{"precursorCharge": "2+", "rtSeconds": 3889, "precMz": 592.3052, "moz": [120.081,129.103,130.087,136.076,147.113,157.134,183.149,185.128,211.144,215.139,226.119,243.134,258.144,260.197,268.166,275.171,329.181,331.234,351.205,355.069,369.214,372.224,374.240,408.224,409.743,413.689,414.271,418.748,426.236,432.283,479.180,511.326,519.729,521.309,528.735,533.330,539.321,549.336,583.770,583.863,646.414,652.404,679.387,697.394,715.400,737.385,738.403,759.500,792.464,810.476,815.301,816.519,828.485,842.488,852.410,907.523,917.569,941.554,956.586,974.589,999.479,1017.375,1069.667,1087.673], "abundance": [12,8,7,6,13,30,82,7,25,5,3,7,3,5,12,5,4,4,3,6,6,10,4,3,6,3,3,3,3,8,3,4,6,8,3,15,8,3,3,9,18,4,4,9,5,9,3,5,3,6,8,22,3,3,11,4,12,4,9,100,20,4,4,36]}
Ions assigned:
| m/z | ion |
|---|---|
| 157.134 | a2 |
| 999.479 | y8 |
| 147.113 | y1 |
| 120.081 | F immonium |
| 852.410 | y7 |
| 737.385 | y6 |
| 129.103 | y1-H2O |
| 521.309 | y4 |
| 185.128 | b2 |
| 130.087 | y1-NH3 |
| 275.171 | y2 |
| 374.240 | y3 |
| 258.144 | y2-NH3 |
Matches:
* AIFDSEFVQK (0.99)
Calculated mass: 1182.5921 Da; Error: +3.2 ppm; Matched intensity: 21%

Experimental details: Sample organism: Moorella thermoacetica ATCC 39073. The sample: strain: ATCC 39073. Proteolysis: trypsin. Acquired on Orbitrap Fusion Lumos with HCD.